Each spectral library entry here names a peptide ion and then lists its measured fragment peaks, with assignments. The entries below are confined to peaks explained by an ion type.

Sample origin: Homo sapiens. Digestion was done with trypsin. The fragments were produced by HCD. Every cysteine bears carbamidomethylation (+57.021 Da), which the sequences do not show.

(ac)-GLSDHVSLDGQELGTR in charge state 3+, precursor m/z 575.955
110.072 = 12 Imm-H;
158.093 = 6 y1-NH3+;
173.056 = 6 DG internal;
173.130 = 7 LS-CO internal;
175.120 = 22 y1+;
183.114 = 11 LS-H2O internal;
186.088 = 14 GQ internal;
201.124 = 9 LS internal;
213.124 = 18 b2+;
229.119 = 6 LD internal;
237.136 = 5 HV internal;
253.094 = 4 DH internal;
258.109 = 4 QE internal;
276.168 = 12 y2+;
301.114 = 4 DGQ internal;
315.179 = 5 y3-H2O+;
316.160 = 6 y3-NH3+;
322.115 = 5 SDH-H2O internal;
333.189 = 100 y3+;
340.126 = 14 SDH internal;
343.186 = 7 y6-H2O++;
352.163 = 4 DHV internal;
439.195 = 10 SDHV internal;
446.274 = 98 y4+;
524.246 = 8 a5+;
552.241 = 33 b5+;
557.306 = 14 y5-H2O+;
623.316 = 2 a6+;
651.314 = 37 b6+;
686.351 = 8 y6-NH3+;
703.380 = 11 y6+;
720.334 = 30 b7-H2O+;
738.344 = 49 b7+;
743.371 = 12 y7-NH3+;
748.857 = 4 y14-NH3++;
757.368 = 8 y14++;
760.397 = 27 y7+;
833.421 = 20 b8-H2O+;
851.436 = 11 b8+;
858.391 = 8 y8-NH3+;
875.428 = 18 y8+;
966.458 = 32 b9+;
1005.465 = 2 b10-H2O+;
1023.482 = 13 b10+;
1057.534 = 2 y10-H2O+;
1075.543 = 9 y10+;
1133.537 = 4 b11-H2O+;
1134.521 = 2 b11-NH3+;
1151.535 = 12 b11+;
1262.579 = 6 b12-H2O+;
1280.586 = 9 b12+
P(correct): 99%

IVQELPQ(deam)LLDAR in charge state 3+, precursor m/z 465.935
158.093 = 4 y1-NH3+;
175.119 = 10 y1+;
185.165 = 23 a2+;
187.072 = 2 DA internal;
199.108 = 8 PQ(deam)-CO internal;
199.181 = 4 LL-CO internal;
213.160 = 11 b2+;
215.140 = 5 EL-CO internal;
227.103 = 23 PQ(deam) internal;
227.176 = 2 LL internal;
228.135 = 6 VQ internal;
229.130 = 5 y2-NH3+;
230.114 = 5 QE-CO internal;
237.637 = 4 y4++;
240.098 = 6 QE-H2O internal;
243.135 = 7 EL internal;
246.156 = 100 y2+;
258.109 = 25 QE internal;
294.180 = 4 y5++;
300.157 = 4 LDA internal;
340.188 = 8 ELP internal;
341.221 = 14 b3+;
344.159 = 2 y3-NH3+;
353.183 = 6 QEL-H2O internal;
356.218 = 5 Q(deam)LL internal;
357.178 = 10 VQE internal;
361.184 = 41 y3+;
371.194 = 18 QEL internal;
398.222 = 6 y7-H2O++;
407.228 = 18 y7++;
442.266 = 6 a4+;
457.242 = 1 y4-NH3+;
470.262 = 42 b4+;
474.267 = 47 y4+;
565.334 = 2 b5-H2O+;
566.319 = 1 b5-NH3+;
568.299 = 4 PQ(deam)LLD internal;
583.347 = 23 b5+;
587.352 = 43 y5+;
680.397 = 4 b6+;
698.383 = 10 y6-H2O+;
716.395 = 20 y6+;
809.445 = 7 b7+;
813.448 = 35 y7+;
926.526 = 4 y8+;
1055.583 = 2 y9+
P(correct): 99%

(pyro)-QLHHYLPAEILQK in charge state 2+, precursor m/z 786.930
129.102 = 41 y1-H2O+;
130.086 = 25 y1-NH3+;
136.076 = 29 Imm-Y;
147.113 = 35 y1+;
169.098 = 4 PA internal;
197.128 = 5 a2+;
199.180 = 12 IL-CO internal;
215.139 = 6 EI-CO internal;
227.175 = 10 IL internal;
242.150 = 26 LQ internal;
243.133 = 6 EI internal;
257.161 = 26 y2-H2O+;
258.144 = 46 y2-NH3+;
275.171 = 19 y2+;
298.138 = 24 PAE internal;
334.186 = 11 a3+;
362.181 = 48 b3+;
388.253 = 24 y3+;
411.223 = 21 LPAE internal;
471.245 = 46 a4+;
499.240 = 68 b4+;
524.307 = 11 PAEIL internal;
536.764 = 33 b9++;
593.306 = 5 b10++;
634.306 = 23 a5+;
652.363 = 5 PAEILQ internal;
662.301 = 64 b5+;
747.392 = 10 a6+;
775.387 = 100 b6+;
777.919 = 5 precursor-H2O++;
798.476 = 44 y7+;
911.556 = 26 y8+;
943.474 = 16 b8+;
1044.520 = 5 a9+;
1072.521 = 62 b9+;
1074.618 = 26 y9+;
1185.601 = 34 b10+;
1211.670 = 10 y10+;
1298.685 = 13 b11+
P(correct): 99%